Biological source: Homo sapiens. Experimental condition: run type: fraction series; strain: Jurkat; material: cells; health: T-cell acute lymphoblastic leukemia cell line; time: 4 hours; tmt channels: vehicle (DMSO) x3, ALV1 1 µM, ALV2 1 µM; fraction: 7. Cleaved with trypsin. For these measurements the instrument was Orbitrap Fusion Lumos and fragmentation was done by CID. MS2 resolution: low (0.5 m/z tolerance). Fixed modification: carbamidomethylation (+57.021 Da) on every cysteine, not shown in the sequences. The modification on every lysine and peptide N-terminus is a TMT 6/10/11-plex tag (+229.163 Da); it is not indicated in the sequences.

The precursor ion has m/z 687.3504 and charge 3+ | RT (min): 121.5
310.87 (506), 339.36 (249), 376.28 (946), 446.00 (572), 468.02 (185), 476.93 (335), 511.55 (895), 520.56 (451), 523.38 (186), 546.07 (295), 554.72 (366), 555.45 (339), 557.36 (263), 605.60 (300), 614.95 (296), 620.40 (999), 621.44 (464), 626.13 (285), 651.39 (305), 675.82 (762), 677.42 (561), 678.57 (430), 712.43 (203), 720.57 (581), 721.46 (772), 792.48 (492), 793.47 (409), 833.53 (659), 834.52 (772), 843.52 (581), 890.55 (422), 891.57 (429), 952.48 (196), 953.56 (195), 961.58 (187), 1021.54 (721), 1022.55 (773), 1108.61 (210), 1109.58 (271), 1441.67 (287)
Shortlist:
1. QAQYLGMSCDGPFK: secure, 99%
Mods: only the fixed ones
Formula: C85[13C]8H144N20[15N]2O26S2
Calculated monoisotopic mass: 2059.0273 Da
Share of listed intensity explained: 52%
Bond coverage: 10 of 13
From protein: Adenosylhomocysteinase (AHCY, P23526)
Position in protein: 413-426
Organism: Homo sapiens
Observed mass: 2059.029 Da
Fragment assignments: 310.87 y3++ | 339.36 y4++ | 376.28 y1 | 476.93 y6++ | 511.55 b7++ | 520.56 y7++ | 523.38 y2 | 546.07 b8-H2O++ | 554.72 b8++ | 557.36 b3 | 620.40 y3 | 621.44 y3 isotope | 626.13 b9-H2O++ | 677.42 y4 | 792.48 y5 | 833.53 b5 | 890.55 b6 | 952.48 y6 | 1021.54 b7 | 1108.61 b8